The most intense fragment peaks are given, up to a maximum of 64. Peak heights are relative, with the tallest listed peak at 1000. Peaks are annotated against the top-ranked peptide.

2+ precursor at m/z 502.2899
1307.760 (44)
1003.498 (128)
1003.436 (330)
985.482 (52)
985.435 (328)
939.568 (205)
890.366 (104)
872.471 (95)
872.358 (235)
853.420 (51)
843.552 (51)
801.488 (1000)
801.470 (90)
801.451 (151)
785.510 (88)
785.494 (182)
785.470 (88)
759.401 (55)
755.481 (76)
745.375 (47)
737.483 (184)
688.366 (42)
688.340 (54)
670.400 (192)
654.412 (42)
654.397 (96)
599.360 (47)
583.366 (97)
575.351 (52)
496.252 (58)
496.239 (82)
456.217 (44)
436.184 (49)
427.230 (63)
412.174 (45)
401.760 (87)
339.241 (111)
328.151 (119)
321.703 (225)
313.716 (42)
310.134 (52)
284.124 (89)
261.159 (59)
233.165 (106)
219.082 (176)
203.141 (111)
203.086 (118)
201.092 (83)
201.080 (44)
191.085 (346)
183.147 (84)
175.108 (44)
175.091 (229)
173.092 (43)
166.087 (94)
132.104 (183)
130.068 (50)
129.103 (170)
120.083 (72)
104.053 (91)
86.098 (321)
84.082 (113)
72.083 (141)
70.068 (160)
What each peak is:
ion	m/z
y1 +L	132.104
y2 +A	203.141
y5 +KML	575.351
y7 +PL	785.494
b2 +M(+15.99)A	219.082
b6	688.340
b7 +L	801.451
b8 +A	872.471
a2	191.085
internal-PLK	339.241
internal-PLKML	583.366
imm(P)	70.068
imm(K-NH3)	84.082
imm(L/I)	86.098
imm(M)	104.053
Candidate sequences: {"M(+15.99)APLKMLAL": 0.70, "MAPLKM(+15.99)LAL": 0.20}
Protein's organism: Homo sapiens; Measured neutral mass: 1002.565 Da

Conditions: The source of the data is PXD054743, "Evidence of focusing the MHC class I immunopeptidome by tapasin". The material is from Homo sapiens. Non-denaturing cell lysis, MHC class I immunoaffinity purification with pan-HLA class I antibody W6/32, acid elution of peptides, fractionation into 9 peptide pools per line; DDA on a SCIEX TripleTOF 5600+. The sample: strain: LCL 721.220; material: B-lymphoblast cell line; genotype: HLA-B*44:02 with tapasin; extract: MHC class I immunoaffinity purified peptides, acid eluted; fraction: 5. Digestion protocol: none (no protease). Instrument used: TripleTOF 5600.